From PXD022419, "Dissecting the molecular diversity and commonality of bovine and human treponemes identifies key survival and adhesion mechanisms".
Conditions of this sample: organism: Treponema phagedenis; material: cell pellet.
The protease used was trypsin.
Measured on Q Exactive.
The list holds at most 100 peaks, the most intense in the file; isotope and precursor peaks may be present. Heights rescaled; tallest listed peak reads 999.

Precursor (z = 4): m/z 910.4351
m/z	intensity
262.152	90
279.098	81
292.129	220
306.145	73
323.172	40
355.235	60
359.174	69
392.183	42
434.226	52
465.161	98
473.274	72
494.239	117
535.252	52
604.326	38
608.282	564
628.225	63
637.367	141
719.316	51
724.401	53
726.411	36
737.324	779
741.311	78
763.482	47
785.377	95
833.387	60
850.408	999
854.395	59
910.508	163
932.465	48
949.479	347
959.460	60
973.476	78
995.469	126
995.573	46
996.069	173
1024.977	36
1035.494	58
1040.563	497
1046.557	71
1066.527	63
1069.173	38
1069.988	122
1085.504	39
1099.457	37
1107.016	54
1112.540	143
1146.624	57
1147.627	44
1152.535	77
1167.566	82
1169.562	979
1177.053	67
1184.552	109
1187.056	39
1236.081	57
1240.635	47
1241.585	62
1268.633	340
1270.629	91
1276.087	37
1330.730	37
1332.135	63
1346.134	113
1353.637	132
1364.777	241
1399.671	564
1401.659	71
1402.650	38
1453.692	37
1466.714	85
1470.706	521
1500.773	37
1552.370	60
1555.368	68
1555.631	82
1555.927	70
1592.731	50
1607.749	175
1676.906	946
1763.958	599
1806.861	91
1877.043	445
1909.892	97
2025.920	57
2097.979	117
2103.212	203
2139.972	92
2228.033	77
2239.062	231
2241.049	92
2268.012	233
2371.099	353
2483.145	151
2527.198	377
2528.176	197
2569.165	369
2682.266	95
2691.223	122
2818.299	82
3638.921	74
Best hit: AAYQTIATHLSTLENDSSQHAMVGYVLENTMSR
Estimated confidence: 99%
Close rivals: nothing close
Modifications: none
Matched intensity: 50%
Bond coverage: 19 of 32
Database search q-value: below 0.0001
Protein: Nucleotidyl transferase domain-containing protein (FUT82_15020, A0A0B7GYW3)
Residues: 129-161
Order not shown by the fragments: A1-Y3, I6-H9, S11-L13, N15-D16, S17-H20, T30-M31, S32-R33
What each peak is: y7 at 850.408; y10 at 1169.562; y6 at 737.324; y5 at 608.282; y12 at 1399.671; y13 at 1470.706; b24 at 2527.198; y23 at 2569.165; b22 at 2371.099; y8 at 949.479; y11 at 1268.633; y20 at 2268.012; internal YQ at 292.129; y9 at 1112.540; y19(2+) at 1069.988; y4 at 494.239; y17 at 1909.892; y24 at 2682.266; y2 at 262.152; y10-NH3 at 1152.535; b3 at 306.145; internal AMVG at 359.174; b22-H2O(2+) at 1177.053; y7-NH3 at 833.387; y28(3+) at 1035.494; b5 at 535.252; y6-H2O at 719.316; b12-H2O at 1240.635; y29(3+) at 1069.173; y13-NH3 at 1453.692; y23-H2O(2+) at 1276.087; b14 at 1500.773